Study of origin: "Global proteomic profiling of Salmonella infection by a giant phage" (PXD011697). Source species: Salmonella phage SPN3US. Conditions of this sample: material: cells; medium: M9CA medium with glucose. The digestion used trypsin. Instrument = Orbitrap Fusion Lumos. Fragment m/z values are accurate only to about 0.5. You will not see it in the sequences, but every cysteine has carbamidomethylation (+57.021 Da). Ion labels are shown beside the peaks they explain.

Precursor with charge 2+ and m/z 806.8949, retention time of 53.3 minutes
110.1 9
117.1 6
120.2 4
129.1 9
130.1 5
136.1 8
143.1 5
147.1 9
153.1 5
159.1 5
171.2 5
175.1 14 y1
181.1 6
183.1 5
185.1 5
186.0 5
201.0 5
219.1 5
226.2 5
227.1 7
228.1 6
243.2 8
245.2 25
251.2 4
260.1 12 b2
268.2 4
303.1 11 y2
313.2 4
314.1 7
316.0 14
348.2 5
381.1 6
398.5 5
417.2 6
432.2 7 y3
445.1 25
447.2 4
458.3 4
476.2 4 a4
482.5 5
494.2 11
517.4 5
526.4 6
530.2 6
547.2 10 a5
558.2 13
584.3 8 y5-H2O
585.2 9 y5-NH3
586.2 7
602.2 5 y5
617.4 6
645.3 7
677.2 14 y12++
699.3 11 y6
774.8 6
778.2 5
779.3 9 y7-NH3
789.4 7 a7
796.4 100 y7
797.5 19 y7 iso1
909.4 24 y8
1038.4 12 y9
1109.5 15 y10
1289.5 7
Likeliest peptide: VCPM[Oxidation]AELPPGIEQR - almost certain, 99%
Calculated mass: 1611.7749 Da; Explained intensity: 47%; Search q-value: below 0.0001